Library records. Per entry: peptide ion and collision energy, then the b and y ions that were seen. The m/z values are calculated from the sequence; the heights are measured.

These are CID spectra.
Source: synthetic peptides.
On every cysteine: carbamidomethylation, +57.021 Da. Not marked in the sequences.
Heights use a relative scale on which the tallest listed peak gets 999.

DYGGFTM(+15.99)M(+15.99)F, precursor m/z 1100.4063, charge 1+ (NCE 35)
822.316 / 999 (y7)
561.205 / 529 (y4)
935.327 / 480 (b8)
460.157 / 350 (y3)
788.292 / 330 (b7)
708.273 / 180 (y5)
765.295 / 180 (y6)
985.379 / 110 (y8)
641.257 / 60 (b6)
313.122 / 30 (y2)
540.209 / 10 (b5)

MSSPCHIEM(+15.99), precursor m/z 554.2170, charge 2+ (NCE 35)
545.239 / 999 (y4)
802.322 / 539 (y6)
445.181 / 509 (y7++)
889.354 / 320 (y7)
942.381 / 300 (b8)
813.338 / 140 (b7)
976.386 / 140 (y8)
401.665 / 120 (y6++)
219.080 / 110 (b2)
488.697 / 110 (y8++)
166.053 / 90 (y1)
471.694 / 90 (b8++)
295.096 / 60 (y2)
306.112 / 50 (b3)
408.180 / 50 (y3)
700.254 / 50 (b6)
705.269 / 30 (y5)
407.173 / 20 (b7++)
403.165 / 10 (b4)

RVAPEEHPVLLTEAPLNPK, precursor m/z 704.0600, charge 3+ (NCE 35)
819.411 / 999 (b7)
564.812 / 869 (b10++)
869.473 / 759 (y8)
508.270 / 689 (b9++)
771.917 / 689 (b14++)
621.354 / 500 (b11++)
934.007 / 500 (b17++)
982.557 / 500 (y9)
1095.641 / 490 (y10)
736.399 / 440 (b13++)
639.382 / 430 (y6)
820.444 / 420 (b15++)
568.345 / 390 (y5)
646.385 / 380 (y12++)
682.352 / 380 (b6)
410.209 / 360 (b7++)
553.309 / 360 (b5)
768.425 / 350 (y7)
779.435 / 210 (y14++)
671.878 / 190 (b12++)
1291.762 / 180 (y12)
458.735 / 140 (b8++)
876.986 / 130 (b16++)
244.166 / 100 (y2)
1015.532 / 60 (b9)
1194.709 / 60 (y11)
471.293 / 50 (y4)
714.914 / 50 (y13++)
358.208 / 40 (y3)
843.957 / 40 (y15++)
1128.616 / 40 (b10)
327.214 / 30 (b3)
341.680 / 30 (b6++)
892.483 / 30 (y16++)
977.536 / 30 (y18++)
424.267 / 20 (b4)
548.324 / 20 (y10++)
916.464 / 20 (b8)
1241.700 / 20 (b11)
1542.828 / 20 (b14)
435.240 / 10 (y8++)
928.002 / 10 (y17++)

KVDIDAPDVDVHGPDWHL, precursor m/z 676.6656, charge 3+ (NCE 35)
787.378 / 999 (b15++)
455.240 / 330 (y3)
900.913 / 320 (y16++)
950.447 / 320 (y17++)
724.341 / 270 (y6)
1068.521 / 240 (b10)
480.738 / 230 (y8++)
854.425 / 220 (b8)
652.828 / 210 (b12++)
729.865 / 200 (b14++)
587.786 / 170 (y10++)
456.282 / 120 (b4)
880.418 / 120 (b16++)
843.400 / 110 (y15++)
861.400 / 110 (y7)
1167.589 / 110 (b11)
693.826 / 100 (y12++)
431.204 / 90 (y7++)
571.309 / 90 (b5)
667.320 / 90 (y5)
642.346 / 70 (b6)
269.161 / 40 (y2)
343.198 / 40 (b3)
948.947 / 40 (b17++)
1075.496 / 30 (y9)
1386.644 / 30 (y12)
584.298 / 20 (b11++)
681.338 / 20 (b13++)
953.494 / 20 (b9)
960.469 / 20 (y8)
534.764 / 10 (b10++)
538.251 / 10 (y9++)
570.267 / 10 (y4)

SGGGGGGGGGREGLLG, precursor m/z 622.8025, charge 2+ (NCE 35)
528.745 / 999 (b14++)
585.286 / 959 (b15++)
1056.482 / 400 (b14)
758.416 / 210 (y8)
872.458 / 200 (y10)
815.437 / 190 (y9)
929.480 / 140 (y11)
550.776 / 120 (y14++)
757.334 / 120 (b11)
701.394 / 100 (y7)
886.376 / 90 (b12)
472.202 / 80 (b13++)
986.501 / 80 (y12)
943.398 / 70 (b13)
189.123 / 60 (y2)
522.265 / 60 (y13++)
488.271 / 40 (y5)
644.373 / 40 (y6)
579.286 / 30 (y15++)
259.104 / 20 (b4)
316.125 / 20 (b5)
373.147 / 20 (b6)
430.168 / 20 (b7)
443.692 / 10 (b12++)
487.190 / 10 (b8)
493.754 / 10 (y12++)
601.232 / 10 (b10)
1043.523 / 10 (y13)

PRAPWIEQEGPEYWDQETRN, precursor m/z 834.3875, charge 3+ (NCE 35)
948.417 / 999 (y7)
762.338 / 949 (y6)
777.373 / 919 (b13++)
927.926 / 689 (b15++)
721.414 / 649 (b6)
1107.558 / 629 (b9)
669.291 / 569 (y10++)
695.841 / 500 (b12++)
647.311 / 480 (y5)
1056.477 / 480 (b17++)
1164.580 / 470 (b10)
870.412 / 460 (b14++)
1111.480 / 460 (y8)
850.457 / 430 (b7)
554.283 / 300 (b9++)
1394.597 / 300 (y11)
390.210 / 270 (y3)
582.793 / 270 (b10++)
697.802 / 260 (y11++)
978.516 / 260 (b8)
1337.576 / 260 (y10)
608.330 / 240 (b5)
519.252 / 210 (y4)
1185.051 / 210 (b19++)
1088.982 / 170 (y17++)
631.320 / 150 (b11++)
991.955 / 140 (b16++)
489.761 / 130 (b8++)
1124.501 / 120 (y18++)
947.416 / 80 (y15++)
1390.675 / 80 (b12)
890.874 / 70 (y14++)
289.162 / 60 (y2)
556.244 / 60 (y8++)
1107.000 / 60 (b18++)
1240.523 / 60 (y9)
1523.640 / 60 (y12)
254.161 / 50 (b2)
325.198 / 50 (b3)
425.732 / 50 (b7++)
474.712 / 40 (y7++)
1040.456 / 40 (y16++)
1553.738 / 40 (b13)
826.353 / 30 (y13++)
361.211 / 20 (b6++)
422.251 / 20 (b4)
620.765 / 20 (y9++)
1202.551 / 20 (y19++)
324.159 / 10 (y5++)
1651.698 / 10 (y13)

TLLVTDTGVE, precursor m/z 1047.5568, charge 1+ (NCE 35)
900.504 / 999 (b9)
801.435 / 310 (b8)
744.414 / 160 (b7)
621.273 / 110 (y6)
643.366 / 90 (b6)
720.341 / 70 (y7)
833.425 / 70 (y8)
528.339 / 30 (b5)
427.292 / 20 (b4)
405.198 / 10 (y4)
520.225 / 10 (y5)

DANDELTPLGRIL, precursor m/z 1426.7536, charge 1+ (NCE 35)
1311.727 / 999 (y12)
1011.620 / 779 (y9)
882.577 / 140 (y8)
1182.575 / 130 (b11)
1295.659 / 80 (b12)
668.445 / 60 (y6)
1126.647 / 40 (y10)
769.493 / 30 (y7)
1240.690 / 30 (y11)